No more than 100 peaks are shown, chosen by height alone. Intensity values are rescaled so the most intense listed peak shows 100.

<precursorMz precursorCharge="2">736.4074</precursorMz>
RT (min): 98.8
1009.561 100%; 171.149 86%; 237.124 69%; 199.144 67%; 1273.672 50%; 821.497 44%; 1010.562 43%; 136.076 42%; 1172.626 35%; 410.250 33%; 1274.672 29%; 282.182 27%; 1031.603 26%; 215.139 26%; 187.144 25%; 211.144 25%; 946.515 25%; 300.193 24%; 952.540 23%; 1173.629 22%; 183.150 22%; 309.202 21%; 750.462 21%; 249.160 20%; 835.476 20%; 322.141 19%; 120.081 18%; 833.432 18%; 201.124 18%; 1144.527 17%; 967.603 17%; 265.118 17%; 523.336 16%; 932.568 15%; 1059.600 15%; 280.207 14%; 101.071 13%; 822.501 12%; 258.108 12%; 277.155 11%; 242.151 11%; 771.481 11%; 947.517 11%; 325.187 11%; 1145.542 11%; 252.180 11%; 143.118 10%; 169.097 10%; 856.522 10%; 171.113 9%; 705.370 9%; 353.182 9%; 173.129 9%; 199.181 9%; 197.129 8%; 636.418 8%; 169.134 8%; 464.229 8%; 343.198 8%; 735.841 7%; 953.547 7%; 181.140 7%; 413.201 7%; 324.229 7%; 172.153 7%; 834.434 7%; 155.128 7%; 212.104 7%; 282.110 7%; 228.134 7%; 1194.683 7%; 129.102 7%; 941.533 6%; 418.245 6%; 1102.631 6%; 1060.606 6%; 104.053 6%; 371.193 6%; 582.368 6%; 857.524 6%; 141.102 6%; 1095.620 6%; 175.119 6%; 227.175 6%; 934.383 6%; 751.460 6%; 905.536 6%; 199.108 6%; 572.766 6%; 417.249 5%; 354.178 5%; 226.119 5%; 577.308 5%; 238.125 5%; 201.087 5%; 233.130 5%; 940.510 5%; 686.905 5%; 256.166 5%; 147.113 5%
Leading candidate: VVTYGMANLLTGPK(+8.01) (confidence 99%)
PTMs: a heavy SILAC label on K14
Molecular formula: C60[13C]6H110N14[15N]2O19S
Intensity explained: 61%
From protein: Synaptic vesicle membrane protein VAT-1 homolog (VAT1, Q99536)
Position in protein: 282-295
Explained peaks: 104.053 is imm(M), 136.076 is imm(Y), 155.128 is y1, 171.149 is a2, 172.153 is a2 13C, 173.129 is VT-CO internal, 187.144 is LT-CO internal, 197.129 is LT-H2O internal, 199.144 is b2, 199.181 is LL-CO internal, 201.124 is VT internal, 215.139 is LT internal, 227.175 is LL internal, 228.134 is NL internal, 237.124 is TY-CO internal, 238.125 is TY-CO internal 13C, 252.180 is y2, 265.118 is TY internal, 282.182 is b3-H2O, 300.193 is b3, 309.202 is y3, 322.141 is TYG internal, 410.250 is y4, 523.336 is y5, 636.418 is y6, 750.462 is y7, 751.460 is y7 13C, 821.497 is y8, 822.501 is y8 13C, 952.540 is y9, 953.547 is y9 13C, 1009.561 is y10, 1010.562 is y10 13C, 1172.626 is y11, 1173.629 is y11 13C, 1273.672 is y12, 1274.672 is y12 13C

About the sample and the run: The sample derives from Homo sapiens. Sample conditions: strain: MKN-45; material: cells; health: stomach cancer; fraction: fraction 7. Proteolysis was carried out with trypsin. Which instrument and fragmentation? Q Exactive and HCD.